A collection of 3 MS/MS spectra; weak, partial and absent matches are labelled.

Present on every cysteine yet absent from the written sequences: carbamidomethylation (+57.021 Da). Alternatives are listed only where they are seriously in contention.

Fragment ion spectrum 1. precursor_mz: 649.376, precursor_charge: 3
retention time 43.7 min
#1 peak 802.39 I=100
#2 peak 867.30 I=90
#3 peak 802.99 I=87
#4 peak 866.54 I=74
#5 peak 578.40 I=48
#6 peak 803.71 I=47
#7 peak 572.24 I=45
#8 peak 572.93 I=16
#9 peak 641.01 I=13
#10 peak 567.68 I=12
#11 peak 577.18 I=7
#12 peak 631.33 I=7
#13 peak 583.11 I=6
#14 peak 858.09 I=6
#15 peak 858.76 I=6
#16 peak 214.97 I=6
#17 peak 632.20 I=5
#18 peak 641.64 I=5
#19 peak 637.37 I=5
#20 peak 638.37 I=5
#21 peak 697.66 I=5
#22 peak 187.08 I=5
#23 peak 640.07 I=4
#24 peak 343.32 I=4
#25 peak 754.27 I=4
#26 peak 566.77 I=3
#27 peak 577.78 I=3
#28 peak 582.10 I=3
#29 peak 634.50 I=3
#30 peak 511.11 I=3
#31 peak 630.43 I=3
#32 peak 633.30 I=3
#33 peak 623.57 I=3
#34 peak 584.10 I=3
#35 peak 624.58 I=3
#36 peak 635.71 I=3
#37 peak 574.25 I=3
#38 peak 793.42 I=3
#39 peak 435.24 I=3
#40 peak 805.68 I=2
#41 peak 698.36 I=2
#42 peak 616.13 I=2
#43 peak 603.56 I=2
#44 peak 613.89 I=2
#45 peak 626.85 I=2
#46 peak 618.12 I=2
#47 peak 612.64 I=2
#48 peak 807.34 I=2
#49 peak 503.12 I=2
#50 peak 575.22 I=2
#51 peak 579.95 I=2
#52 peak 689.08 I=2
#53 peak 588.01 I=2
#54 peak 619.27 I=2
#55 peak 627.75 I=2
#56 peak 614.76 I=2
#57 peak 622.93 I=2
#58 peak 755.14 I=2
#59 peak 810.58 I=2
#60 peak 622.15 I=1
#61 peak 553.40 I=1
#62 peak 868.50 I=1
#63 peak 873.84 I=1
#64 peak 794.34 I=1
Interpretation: TLQPLLFINSAKFQTPK (very likely)
Modifications: none
Neutral mass: 1945.106 Da
Assignments:
802.39	y14^2+
866.54	y15^2+
578.40	y15^3+
641.01	y11^2+
567.68	y10^2+
187.08	a2
343.32	b3

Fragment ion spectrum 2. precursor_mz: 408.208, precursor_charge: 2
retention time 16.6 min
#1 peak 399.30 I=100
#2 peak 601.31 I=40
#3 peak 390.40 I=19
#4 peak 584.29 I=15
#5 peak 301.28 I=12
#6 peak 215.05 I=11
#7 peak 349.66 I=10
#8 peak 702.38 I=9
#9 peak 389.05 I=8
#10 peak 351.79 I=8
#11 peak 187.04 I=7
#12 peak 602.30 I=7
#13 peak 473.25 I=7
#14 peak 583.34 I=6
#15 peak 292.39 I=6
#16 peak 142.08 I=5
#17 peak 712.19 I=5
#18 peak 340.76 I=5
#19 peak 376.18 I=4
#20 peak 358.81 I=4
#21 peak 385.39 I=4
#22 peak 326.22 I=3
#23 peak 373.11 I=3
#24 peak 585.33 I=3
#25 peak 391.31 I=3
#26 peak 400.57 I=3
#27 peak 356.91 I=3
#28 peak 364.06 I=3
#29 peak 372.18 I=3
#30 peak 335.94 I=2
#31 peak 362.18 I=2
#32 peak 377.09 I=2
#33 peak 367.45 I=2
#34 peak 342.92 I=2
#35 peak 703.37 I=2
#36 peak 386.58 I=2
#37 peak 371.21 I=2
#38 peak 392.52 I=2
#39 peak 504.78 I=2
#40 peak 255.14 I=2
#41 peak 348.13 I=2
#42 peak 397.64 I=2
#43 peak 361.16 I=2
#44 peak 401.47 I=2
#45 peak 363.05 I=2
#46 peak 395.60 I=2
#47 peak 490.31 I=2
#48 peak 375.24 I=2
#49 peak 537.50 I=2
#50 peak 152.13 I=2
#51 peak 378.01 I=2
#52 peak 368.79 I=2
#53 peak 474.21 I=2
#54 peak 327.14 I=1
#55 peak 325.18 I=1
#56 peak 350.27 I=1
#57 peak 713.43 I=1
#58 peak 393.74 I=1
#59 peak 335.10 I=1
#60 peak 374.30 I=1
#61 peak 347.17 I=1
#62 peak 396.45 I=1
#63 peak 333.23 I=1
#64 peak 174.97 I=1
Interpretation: LTQM[Oxidation]AHV (near certain)
Modifications: oxidation on M4
Neutral mass: 814.401 Da
Assignments:
399.30	precursor-H2O^2+
601.31	y5
584.29	y5-NH3
301.28	y5^2+
215.05	b2
349.66	b6^2+
702.38	y6
351.79	y6^2+
602.30	y5 13C
585.33	y5-NH3 13C
703.37	y6 13C

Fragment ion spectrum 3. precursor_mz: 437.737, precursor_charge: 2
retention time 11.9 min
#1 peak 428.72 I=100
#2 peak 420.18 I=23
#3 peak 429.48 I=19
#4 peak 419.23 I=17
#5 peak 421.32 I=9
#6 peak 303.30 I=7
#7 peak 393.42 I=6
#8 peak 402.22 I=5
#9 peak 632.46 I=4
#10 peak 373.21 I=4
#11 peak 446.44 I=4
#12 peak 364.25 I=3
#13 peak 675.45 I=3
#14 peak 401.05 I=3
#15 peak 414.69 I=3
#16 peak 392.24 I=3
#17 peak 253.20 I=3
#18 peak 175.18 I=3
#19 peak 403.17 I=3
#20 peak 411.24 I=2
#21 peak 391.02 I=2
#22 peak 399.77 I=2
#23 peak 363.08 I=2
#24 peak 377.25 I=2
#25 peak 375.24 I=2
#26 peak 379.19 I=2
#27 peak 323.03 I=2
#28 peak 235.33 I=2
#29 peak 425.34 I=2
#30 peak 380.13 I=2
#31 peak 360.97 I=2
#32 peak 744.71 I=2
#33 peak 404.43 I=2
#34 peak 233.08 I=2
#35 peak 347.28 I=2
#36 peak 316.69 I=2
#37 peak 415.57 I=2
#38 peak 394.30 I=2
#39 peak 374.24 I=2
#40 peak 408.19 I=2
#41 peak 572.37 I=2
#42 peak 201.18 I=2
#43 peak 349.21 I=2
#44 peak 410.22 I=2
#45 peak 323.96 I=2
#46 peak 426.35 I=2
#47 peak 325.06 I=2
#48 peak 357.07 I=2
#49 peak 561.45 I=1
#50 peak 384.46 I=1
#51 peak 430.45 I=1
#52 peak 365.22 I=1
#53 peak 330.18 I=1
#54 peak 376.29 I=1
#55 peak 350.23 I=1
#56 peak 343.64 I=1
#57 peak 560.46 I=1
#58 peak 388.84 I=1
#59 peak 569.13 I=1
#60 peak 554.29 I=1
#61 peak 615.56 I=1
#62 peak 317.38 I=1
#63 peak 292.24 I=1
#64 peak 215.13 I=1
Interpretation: ELAEEKR (long shot) or LNSNAEVK (long shot)
More than one peptide fits the precursor and some of the fragments.
Neutral mass: 873.459 Da
Assignments (top candidate):
428.72	precursor-H2O^2+
303.30	y2
632.46	y5
175.18	y1
425.34	b4-H2O

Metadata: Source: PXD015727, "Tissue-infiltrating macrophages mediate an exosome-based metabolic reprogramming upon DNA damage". Species sampled: Mus musculus. Enzyme used for proteolysis: trypsin. Measurements were performed with LTQ Orbitrap as the instrument. Expect fragment mass errors of up to 0.5 m/z.